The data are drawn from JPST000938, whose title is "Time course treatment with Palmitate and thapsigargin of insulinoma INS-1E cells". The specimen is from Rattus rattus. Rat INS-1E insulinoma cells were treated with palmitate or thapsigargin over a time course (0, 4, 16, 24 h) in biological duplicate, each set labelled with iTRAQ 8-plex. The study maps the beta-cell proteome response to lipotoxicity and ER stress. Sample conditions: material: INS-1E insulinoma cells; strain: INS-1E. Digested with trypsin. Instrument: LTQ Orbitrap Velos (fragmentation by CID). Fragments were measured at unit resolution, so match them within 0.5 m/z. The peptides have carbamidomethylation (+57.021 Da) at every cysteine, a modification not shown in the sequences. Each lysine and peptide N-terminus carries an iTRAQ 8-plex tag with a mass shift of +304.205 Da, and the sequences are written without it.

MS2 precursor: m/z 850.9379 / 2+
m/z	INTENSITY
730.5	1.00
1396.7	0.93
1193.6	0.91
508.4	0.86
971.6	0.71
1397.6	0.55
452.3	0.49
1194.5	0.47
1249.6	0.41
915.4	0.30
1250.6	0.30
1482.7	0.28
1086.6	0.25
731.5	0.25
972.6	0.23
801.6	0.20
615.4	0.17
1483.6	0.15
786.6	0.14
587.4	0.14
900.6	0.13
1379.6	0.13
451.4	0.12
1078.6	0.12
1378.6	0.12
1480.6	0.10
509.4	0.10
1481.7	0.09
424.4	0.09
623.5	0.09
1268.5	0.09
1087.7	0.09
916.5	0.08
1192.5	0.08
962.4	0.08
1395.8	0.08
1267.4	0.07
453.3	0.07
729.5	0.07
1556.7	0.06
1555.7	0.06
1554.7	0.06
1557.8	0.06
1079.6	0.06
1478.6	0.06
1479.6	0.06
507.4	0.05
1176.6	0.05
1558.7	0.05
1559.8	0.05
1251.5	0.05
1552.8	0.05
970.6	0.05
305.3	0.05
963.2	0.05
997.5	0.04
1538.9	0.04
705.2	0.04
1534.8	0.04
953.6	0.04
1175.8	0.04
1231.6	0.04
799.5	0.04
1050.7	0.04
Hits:
  FYDANYDGK	99%
PTMs: only the fixed ones
Molecular formula: C64[13C]14H113N17[15N]2O23
Error: -3.2 ppm
Explained intensity: 65%
Bonds covered: 8 of 8
Order taken from the database: none
Annotated peaks: y_1 (451.4), y_2 (508.4), y_3 (623.5), y_4 (786.6), y_5 (900.6), y_6 (971.6), y_7 (1086.6), y_8 (1249.6), b_1 (452.3), b_2 (615.4), b_3 (730.5), b_4 (801.6), b_5 (915.4), b_6 (1078.6), b_7 (1193.6), y_6-18 (953.6), y_8-18 (1231.6), b_7-17 (1176.6), a_1 (424.4), a_2 (587.4), a_6 (1050.7), b_1 isotope (453.3), y_2 isotope (509.4), b_3 isotope (731.5), b_5 isotope (916.5), y_6 isotope (972.6), b_6 isotope (1079.6), y_7 isotope (1087.7), b_7 isotope (1194.5)